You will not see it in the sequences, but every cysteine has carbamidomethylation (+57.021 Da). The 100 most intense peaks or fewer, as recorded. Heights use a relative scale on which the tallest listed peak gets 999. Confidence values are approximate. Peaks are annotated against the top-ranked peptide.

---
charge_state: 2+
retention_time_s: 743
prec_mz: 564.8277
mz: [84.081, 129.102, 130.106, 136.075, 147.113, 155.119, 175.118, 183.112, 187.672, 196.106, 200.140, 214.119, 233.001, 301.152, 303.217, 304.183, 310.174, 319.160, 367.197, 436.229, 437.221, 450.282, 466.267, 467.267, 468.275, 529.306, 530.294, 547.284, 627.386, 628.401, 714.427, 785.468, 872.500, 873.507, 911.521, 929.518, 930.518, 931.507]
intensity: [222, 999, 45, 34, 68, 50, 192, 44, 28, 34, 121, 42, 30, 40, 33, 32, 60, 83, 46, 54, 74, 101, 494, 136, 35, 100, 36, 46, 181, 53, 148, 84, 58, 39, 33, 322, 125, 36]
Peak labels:
84.081	imm. K-NH3
175.118	y1
183.112	b2-NH3
200.140	b2
303.217	y2
529.306	y10 2+
627.386	y5
714.427	y6
785.468	y7
872.500	y8
873.507	y8 13C
911.521	y9-H2O
929.518	y9
930.518	y9 13C
Call: AKGSASPINKR 0.99
Mods: none | Error: -0.2 ppm | Bond coverage: 8 of 10 | From protein: Large ribosomal subunit protein uL22 (rplV, P61182) | Position in protein: 93-103 | Observed mass: 1127.641 Da | Stretches of unproven order: P7-N9

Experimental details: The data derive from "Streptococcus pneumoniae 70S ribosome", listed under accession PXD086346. Source organism: Streptococcus pneumoniae TIGR4. The sample: strain: TIGR4; material: purified 70S ribosome; genotype: wild type; extract: in-gel trypsin digest, three gel slices. Enzyme: trypsin. Run on Q Exactive HF.